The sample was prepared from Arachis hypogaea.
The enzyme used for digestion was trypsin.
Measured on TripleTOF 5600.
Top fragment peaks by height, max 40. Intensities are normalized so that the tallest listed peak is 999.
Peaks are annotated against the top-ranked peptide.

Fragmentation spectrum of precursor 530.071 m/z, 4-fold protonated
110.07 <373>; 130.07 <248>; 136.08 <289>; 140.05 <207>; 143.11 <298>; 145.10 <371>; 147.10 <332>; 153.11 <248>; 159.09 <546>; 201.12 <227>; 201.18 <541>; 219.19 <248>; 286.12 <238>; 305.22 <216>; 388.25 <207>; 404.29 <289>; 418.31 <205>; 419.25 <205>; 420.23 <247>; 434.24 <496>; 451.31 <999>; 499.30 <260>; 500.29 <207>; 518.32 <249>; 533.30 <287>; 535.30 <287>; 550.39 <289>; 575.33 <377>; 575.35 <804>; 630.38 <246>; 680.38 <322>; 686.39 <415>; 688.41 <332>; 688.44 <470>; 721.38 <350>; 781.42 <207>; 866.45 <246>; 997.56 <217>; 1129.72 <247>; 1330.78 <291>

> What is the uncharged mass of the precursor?
It is 2116.255 Da, since (m/z − 1.00728) × 4 gives that value.

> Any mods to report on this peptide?
Yep: an iTRAQ 8-plex tag on the N-terminus and an iTRAQ 8-plex tag on K15.

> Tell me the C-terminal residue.
Residue: lysine (K).

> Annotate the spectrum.
y1+ (451.31); y2+ (550.39); y8++ (630.38); y9+ (1330.78); b1+ (404.29); b3+ (518.32); b4+ (575.35); b5+ (688.44); b11++ (686.39)

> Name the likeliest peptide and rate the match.
[+304.2054]-VGGGLVAELRDPVVK[+304.2054] 99%

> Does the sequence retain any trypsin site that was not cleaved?
1, namely after R10.